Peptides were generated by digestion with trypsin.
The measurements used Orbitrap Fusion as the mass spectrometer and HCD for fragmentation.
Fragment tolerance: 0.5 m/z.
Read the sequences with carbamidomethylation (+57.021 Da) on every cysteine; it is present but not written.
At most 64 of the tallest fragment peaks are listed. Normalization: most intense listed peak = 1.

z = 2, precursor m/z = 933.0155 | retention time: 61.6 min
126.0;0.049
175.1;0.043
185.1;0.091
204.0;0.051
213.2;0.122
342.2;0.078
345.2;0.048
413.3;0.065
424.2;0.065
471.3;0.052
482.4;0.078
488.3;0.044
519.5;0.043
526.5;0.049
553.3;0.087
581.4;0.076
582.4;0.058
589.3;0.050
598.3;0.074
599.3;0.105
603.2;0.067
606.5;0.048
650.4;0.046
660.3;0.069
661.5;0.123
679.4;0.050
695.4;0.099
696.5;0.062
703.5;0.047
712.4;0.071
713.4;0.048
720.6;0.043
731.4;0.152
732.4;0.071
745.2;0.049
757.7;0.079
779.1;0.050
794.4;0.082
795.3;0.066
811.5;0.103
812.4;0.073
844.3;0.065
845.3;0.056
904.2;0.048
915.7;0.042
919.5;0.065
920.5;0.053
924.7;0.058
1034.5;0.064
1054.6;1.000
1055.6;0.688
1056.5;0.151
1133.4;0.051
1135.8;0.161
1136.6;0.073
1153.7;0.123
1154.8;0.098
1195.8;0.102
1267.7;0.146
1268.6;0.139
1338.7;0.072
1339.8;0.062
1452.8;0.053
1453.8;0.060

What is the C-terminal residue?
Residue: arginine (R).

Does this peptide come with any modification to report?
None.

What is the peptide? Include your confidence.
  VIEANANVPLLAATGNAAR (confidence 99%)

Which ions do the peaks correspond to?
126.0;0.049 ?
175.1;0.043 y(1)
185.1;0.091 a(2)
204.0;0.051 ?
213.2;0.122 b(2)
342.2;0.078 b(3)
345.2;0.048 ?
413.3;0.065 ?
424.2;0.065 ?
471.3;0.052 y(5)-NH3
482.4;0.078 ?
488.3;0.044 y(5)
519.5;0.043 ?
526.5;0.049 ?
553.3;0.087 ?
581.4;0.076 b(6)-NH3
582.4;0.058 ?
589.3;0.050 y(6)
598.3;0.074 b(6)
599.3;0.105 ?
603.2;0.067 ?
606.5;0.048 ?
650.4;0.046 ?
660.3;0.069 y(7)
661.5;0.123 ?
679.4;0.050 ?
695.4;0.099 b(7)-NH3
696.5;0.062 ?
703.5;0.047 ?
712.4;0.071 b(7)
713.4;0.048 ?
720.6;0.043 ?
731.4;0.152 y(8)
732.4;0.071 y(8) iso1
745.2;0.049 ?
757.7;0.079 ?
779.1;0.050 ?
794.4;0.082 b(8)-NH3
795.3;0.066 ?
811.5;0.103 b(8)
812.4;0.073 ?
844.3;0.065 ?
845.3;0.056 ?
904.2;0.048 ?
915.7;0.042 ?
919.5;0.065 ?
920.5;0.053 ?
924.7;0.058 ?
1034.5;0.064 ?
1054.6;1.000 y(11)
1055.6;0.688 y(11) iso1
1056.5;0.151 ?
1133.4;0.051 ?
1135.8;0.161 ?
1136.6;0.073 ?
1153.7;0.123 y(12)
1154.8;0.098 y(12) iso1
1195.8;0.102 ?
1267.7;0.146 y(13)
1268.6;0.139 y(13) iso1
1338.7;0.072 y(14)
1339.8;0.062 y(14) iso1
1452.8;0.053 y(15)
1453.8;0.060 ?